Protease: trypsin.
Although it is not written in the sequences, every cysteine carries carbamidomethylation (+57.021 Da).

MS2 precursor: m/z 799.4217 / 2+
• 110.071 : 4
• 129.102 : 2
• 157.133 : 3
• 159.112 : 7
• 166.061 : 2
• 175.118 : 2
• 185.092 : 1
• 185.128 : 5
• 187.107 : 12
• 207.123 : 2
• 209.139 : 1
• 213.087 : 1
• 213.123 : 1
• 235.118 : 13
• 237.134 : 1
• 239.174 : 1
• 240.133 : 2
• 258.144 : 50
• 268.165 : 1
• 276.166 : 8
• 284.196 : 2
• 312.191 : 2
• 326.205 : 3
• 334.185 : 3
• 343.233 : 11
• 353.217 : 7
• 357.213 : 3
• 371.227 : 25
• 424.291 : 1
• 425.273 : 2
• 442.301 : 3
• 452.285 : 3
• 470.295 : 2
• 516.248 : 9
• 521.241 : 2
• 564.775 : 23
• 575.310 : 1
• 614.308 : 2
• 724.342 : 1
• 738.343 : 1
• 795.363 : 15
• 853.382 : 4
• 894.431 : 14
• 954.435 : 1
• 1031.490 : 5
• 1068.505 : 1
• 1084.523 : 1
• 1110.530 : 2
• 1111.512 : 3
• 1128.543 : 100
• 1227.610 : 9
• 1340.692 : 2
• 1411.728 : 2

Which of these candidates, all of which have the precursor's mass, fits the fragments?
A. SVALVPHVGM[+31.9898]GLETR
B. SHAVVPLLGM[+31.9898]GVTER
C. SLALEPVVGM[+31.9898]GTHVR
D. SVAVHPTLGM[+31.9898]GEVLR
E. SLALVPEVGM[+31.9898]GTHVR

SVALVPHVGM[+31.9898]GLETR, option A. Per candidate, the matched b and y ions number 18 for A, 3 for B, 1 for C, 6 for D and 1 for E.

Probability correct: 90%
Peak labels: 175.118: y(1); 276.166: y(2); 575.310: y(5); 738.343: y(6); 795.363: y(7); 894.431: y(8); 1031.490: y(9); 516.248: y(9) 2+; 1128.543: y(10); 564.775: y(10) 2+; 1227.610: y(11); 614.308: y(11) 2+; 1340.692: y(12); 1411.728: y(13); 187.107: b(2); 258.144: b(3); 371.227: b(4); 470.295: b(5); 1110.530: y(10)-H2O; 1111.512: y(10)-NH3; 240.133: b(3)-H2O; 353.217: b(4)-H2O; 452.285: b(5)-H2O; 159.112: a(2); 343.233: a(4); 442.301: a(5); 157.133: internal AL-CO; 185.128: internal AL; 207.123: internal PH-CO; 209.139: internal HV-CO; 235.118: internal PH; 237.134: internal HV; 284.196: internal VAL; 334.185: internal VPH; 110.071: Imm-H